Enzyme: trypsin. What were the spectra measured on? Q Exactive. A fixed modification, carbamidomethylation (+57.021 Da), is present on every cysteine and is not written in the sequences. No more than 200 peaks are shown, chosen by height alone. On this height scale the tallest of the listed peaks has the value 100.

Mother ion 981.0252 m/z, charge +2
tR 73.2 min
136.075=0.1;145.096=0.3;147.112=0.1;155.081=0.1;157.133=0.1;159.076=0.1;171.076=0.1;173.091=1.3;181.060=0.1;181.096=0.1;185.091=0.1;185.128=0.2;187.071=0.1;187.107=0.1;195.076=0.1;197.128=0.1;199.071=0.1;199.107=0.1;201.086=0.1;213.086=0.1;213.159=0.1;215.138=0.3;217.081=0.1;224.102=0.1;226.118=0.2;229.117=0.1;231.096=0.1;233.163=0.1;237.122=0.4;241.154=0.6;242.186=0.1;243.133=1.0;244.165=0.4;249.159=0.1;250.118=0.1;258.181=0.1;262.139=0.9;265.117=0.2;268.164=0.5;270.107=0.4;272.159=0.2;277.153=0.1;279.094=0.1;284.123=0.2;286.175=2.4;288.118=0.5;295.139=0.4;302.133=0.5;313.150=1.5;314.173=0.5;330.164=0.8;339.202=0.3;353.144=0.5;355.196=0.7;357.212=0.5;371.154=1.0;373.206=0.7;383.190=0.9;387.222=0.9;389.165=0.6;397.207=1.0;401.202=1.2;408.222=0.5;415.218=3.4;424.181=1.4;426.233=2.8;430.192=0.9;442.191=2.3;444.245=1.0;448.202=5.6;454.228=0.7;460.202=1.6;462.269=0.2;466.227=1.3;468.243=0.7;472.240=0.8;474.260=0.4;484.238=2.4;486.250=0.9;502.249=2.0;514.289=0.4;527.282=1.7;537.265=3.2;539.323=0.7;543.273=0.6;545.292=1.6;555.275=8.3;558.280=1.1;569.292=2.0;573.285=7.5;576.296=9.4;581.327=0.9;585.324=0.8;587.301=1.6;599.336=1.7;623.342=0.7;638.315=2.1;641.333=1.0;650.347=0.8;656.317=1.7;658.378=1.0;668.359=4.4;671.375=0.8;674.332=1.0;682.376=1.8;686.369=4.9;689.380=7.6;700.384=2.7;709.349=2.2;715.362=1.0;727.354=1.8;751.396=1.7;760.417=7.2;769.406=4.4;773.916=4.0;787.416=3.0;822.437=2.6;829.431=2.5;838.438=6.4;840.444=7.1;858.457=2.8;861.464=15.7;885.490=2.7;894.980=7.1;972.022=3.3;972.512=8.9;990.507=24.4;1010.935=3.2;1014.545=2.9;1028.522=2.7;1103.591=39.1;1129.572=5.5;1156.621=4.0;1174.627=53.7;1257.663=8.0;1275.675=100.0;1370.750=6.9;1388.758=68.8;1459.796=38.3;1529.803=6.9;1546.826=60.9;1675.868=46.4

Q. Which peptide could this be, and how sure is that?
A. {"TAIESALTALETALKGEDK": "secure, 99%"}

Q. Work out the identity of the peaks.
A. [(147.112, "y1 +K"), (262.139, "y2 +D"), (448.202, "y4 +GE"), (576.296, "y5 +K"), (689.380, "y6 +L"), (760.417, "y7 +A"), (861.464, "y8 +T"), (990.507, "y9 +E"), (1103.591, "y10 +L"), (1174.627, "y11 +A"), (1275.675, "y12 +T"), (1388.758, "y13 +L"), (1459.796, "y14 +A"), (1546.826, "y15 +S"), (773.916, "y15^2"), (1675.868, "y16 +E"), (838.438, "y16^2"), (894.980, "y17^2 +I"), (173.091, "b2 +TA"), (286.175, "b3 +I"), (415.218, "b4 +E"), (502.249, "b5 +S"), (573.285, "b6 +A"), (686.369, "b7 +L"), (787.416, "b8 +T"), (858.457, "b9 +A"), (430.192, "y4-H2O"), (558.280, "y5-H2O"), (671.375, "y6-H2O"), (1156.621, "y11-H2O"), (1257.663, "y12-H2O"), (1370.750, "y13-H2O"), (1529.803, "y15-NH3"), (829.431, "y16-H2O^2"), (155.081, "b2-H2O"), (268.164, "b3-H2O"), (397.207, "b4-H2O"), (484.238, "b5-H2O"), (555.275, "b6-H2O"), (668.359, "b7-H2O"), (769.406, "b8-H2O"), (840.444, "b9-H2O"), (145.096, "a2"), (258.181, "a3"), (387.222, "a4"), (545.292, "a6"), (658.378, "a7"), (972.022, "precursor-H2O^2"), (972.512, "precursor-NH3^2"), (157.133, "AI-CO internal"), (159.076, "SA internal"), (185.128, "AI internal"), (187.071, "GE internal"), (197.128, "LT-H2O internal"), (199.071, "ES-H2O internal"), (213.086, "ET-H2O internal"), (215.138, "LT internal"), (217.081, "ES internal"), (231.096, "ET internal"), (242.186, "LK internal"), (243.133, "IE internal"), (270.107, "ESA-H2O internal"), (272.159, "SAL internal"), (284.123, "ETA-H2O internal"), (288.118, "ESA internal"), (302.133, "ETA internal"), (330.164, "IES internal"), (357.212, "ALTA internal"), (373.206, "SALT internal"), (401.202, "AIES internal")]

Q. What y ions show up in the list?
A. y1, y2, y4, y5, y6, y7, y8, y9, y10, y11, y12, y13, y14, y15, y16 and y17.

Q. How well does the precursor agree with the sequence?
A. The mass error is -0.3 ppm, as the calculated m/z is 981.0255.

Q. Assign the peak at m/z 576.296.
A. The m/z 576.296 peak is y5, meaning the last 5 residues (KGEDK), charge 1+.

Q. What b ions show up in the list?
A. b2, b3, b4, b5, b6, b7, b8 and b9.